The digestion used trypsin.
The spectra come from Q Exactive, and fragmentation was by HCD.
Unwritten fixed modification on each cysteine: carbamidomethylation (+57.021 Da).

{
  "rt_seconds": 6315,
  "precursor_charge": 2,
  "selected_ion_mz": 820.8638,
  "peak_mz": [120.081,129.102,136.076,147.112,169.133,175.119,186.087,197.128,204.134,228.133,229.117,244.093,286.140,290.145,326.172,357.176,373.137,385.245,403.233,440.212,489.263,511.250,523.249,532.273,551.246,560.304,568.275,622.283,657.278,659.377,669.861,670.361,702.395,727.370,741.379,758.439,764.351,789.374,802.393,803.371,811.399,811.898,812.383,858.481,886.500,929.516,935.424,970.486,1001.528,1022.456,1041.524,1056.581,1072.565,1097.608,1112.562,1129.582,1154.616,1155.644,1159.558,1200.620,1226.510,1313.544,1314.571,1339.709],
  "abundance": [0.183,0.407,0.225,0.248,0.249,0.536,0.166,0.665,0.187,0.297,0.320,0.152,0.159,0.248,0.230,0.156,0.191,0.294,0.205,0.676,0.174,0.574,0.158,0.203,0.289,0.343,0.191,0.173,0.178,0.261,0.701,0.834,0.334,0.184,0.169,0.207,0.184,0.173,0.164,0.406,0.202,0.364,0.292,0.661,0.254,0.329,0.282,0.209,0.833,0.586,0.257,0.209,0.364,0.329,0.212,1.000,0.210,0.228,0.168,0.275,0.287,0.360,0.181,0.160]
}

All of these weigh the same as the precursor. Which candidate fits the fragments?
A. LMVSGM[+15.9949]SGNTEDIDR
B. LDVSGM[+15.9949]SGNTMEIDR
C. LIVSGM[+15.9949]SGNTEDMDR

Choose B, LDVSGM[+15.9949]SGNTMEIDR.

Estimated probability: 0.99
Peak annotations: [(175.119, "y1"), (229.117, "b2"), (290.145, "y2"), (403.233, "y3"), (532.273, "y4"), (657.278, "y12^2+"), (764.351, "y6"), (935.424, "y8"), (1022.456, "y9"), (1226.510, "y11"), (1313.544, "y12")]